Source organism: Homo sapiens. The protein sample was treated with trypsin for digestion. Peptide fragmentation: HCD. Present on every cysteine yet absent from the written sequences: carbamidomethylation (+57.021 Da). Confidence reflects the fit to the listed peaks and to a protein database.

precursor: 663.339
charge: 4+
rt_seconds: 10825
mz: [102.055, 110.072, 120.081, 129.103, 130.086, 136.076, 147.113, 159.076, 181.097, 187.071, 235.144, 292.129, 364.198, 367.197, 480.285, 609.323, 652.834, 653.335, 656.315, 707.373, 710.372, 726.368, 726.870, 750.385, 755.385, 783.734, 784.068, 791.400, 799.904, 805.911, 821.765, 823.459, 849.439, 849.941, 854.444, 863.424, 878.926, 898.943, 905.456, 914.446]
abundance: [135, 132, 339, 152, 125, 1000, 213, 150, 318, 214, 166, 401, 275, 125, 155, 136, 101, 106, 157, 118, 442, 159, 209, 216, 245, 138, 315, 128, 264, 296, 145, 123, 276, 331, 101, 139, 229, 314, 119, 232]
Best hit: VYQHQVVAN(deam)CRALSEALTELGYK (confidence 0.99)
Explained intensity: 60%; Bonds covered: 12 of 22; Protein's organism: Homo sapiens; Measured neutral mass: 2649.327 Da
Fragment assignments: 147.11 = y1 +K, 367.20 = y3 +GY, 480.29 = y4 +L, 609.32 = y5 +E, 710.37 = y6 +T, 823.46 = y7 +L, 805.91 = y14^2, 863.42 = y15^2 +N(deam), 898.94 = y16^2 +A, 656.32 = b5, 755.39 = b6 +V, 854.44 = b7 +V, 878.93 = b15^2, 914.45 = b16^2 +A, 129.10 = y1-H2O, 130.09 = y1-NH3, 235.14 = a2, 159.08 = internal AN(deam)-CO, 187.07 = internal AN(deam), 292.13 = internal YQ, 102.06 = imm(E), 110.07 = imm(H), 136.08 = imm(Y)